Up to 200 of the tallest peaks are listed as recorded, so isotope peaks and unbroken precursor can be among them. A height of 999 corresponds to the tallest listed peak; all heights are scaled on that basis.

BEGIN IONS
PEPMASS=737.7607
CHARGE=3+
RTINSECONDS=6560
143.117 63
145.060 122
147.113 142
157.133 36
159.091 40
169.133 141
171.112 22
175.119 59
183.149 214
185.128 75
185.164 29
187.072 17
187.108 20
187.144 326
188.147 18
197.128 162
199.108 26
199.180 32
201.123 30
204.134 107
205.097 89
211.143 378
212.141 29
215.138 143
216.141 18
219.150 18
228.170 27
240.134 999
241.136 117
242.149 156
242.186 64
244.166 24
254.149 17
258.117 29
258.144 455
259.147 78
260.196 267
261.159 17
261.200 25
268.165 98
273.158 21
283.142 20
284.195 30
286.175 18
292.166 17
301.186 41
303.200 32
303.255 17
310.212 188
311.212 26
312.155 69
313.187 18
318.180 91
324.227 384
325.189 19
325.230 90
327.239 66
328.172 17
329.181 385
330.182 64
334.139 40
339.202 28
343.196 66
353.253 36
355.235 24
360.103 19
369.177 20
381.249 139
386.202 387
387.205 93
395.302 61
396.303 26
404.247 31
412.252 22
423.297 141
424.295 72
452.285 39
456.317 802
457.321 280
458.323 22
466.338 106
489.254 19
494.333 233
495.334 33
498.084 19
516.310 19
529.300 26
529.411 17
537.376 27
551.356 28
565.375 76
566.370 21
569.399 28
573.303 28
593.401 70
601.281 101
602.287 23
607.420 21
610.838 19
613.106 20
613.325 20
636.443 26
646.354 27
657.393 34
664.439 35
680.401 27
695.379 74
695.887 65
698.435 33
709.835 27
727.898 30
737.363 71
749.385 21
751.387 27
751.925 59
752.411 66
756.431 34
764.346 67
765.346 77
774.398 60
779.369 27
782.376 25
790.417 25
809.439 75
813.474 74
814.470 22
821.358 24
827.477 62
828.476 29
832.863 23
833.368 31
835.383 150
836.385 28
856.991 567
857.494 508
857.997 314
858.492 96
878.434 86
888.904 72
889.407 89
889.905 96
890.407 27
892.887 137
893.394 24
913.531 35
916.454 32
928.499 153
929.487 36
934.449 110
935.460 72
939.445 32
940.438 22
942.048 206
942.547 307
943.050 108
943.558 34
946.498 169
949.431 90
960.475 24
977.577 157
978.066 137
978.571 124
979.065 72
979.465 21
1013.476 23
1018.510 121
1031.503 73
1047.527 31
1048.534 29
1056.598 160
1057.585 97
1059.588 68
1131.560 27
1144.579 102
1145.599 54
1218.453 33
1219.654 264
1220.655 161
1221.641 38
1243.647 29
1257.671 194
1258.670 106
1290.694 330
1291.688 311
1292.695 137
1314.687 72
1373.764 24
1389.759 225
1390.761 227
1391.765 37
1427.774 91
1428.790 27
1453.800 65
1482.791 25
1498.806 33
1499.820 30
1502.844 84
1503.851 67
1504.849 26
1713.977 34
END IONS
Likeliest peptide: [Carbamyl]-TLAGLPLLVAYKDDEIPVLK, fairly high
Formula: C103H171N23O30 | Calculated monoisotopic mass: 2210.2562 Da | Error: +1.8 ppm | Matched intensity: 63% | Bonds covered: 16 of 19 | Order not shown by the fragments: P6-L7, D14-E15, P17-V18
Identified fragments: 240.134 [b2-18], 456.317 [y4], 856.991 [y15(2+)], 857.494 [y15(2+) 13C], 258.144 [b2], 386.202 [b4], 329.181 [b3], 324.227 [int. LPL], 211.143 [int. LP], 1290.694 [y11], 857.997 [y15(2+) 13C2], 1291.688 [y11 13C], 942.547 [y17(2+) 13C], 457.321 [y4 13C], 260.196 [y2], 1219.654 [y10], 494.333 [int. PLLVA], 1390.761 [y12 13C], 1389.759 [y12], 183.149 [int. LP-28], 942.048 [y17(2+)], 310.212 [int. IPV], 197.128 [int. PV], 1220.655 [y10 13C], 1056.598 [y9], 242.149 [int. LAG], 928.499 [y8], 147.113 [y1], 169.133 [int. PV-28], 423.297 [int. PLLV], 381.249 [int. GLPL], 1292.695 [y11 13C2], 145.060 [b1], 241.136 [b2-18 13C], 943.050 [y17(2+) 13C2], 268.165 [int. GLP], 858.492 [y15(2+) 13C3], 387.205 [b4 13C], 325.230 [int. LPL 13C], 1502.844 [y13], 259.147 [b2 13C], 185.128 [int. LA], 813.474 [y7], 695.379 [y12(2+)], 1503.851 [y13 13C], 695.887 [y12(2+) 13C], 242.186 [y2-18], 330.182 [b3 13C], 143.117 [int. GL-28], 751.925 [y13(2+)], 301.186 [a3], 1391.765 [y12 13C2], 157.133 [int. LA-28], 913.531 [y16(2+)], 943.558 [y17(2+) 13C3], 657.393 [int. PLLVAY], 495.334 [int. PLLVA 13C], 284.195 [int. LVA], 569.399 [y5], 339.202 [int. AGLP], 1504.849 [y13 13C2], 311.212 [int. IPV 13C], 261.200 [y2 13C], 355.235 [int. LAGL], 171.112 [int. GL], 458.323 [y4 13C2], 360.103 [int. DDE], 292.166 [int. YK]

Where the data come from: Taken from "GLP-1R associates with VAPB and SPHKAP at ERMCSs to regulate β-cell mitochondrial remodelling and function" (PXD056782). The biological material was derived from Rattus norvegicus. The sample: material: beta cell line (insulinoma cells); extract: anti-FLAG co-immunoprecipitate, on-bead tryptic digest. Proteolytic enzyme: trypsin. Setup: Q Exactive, HCD.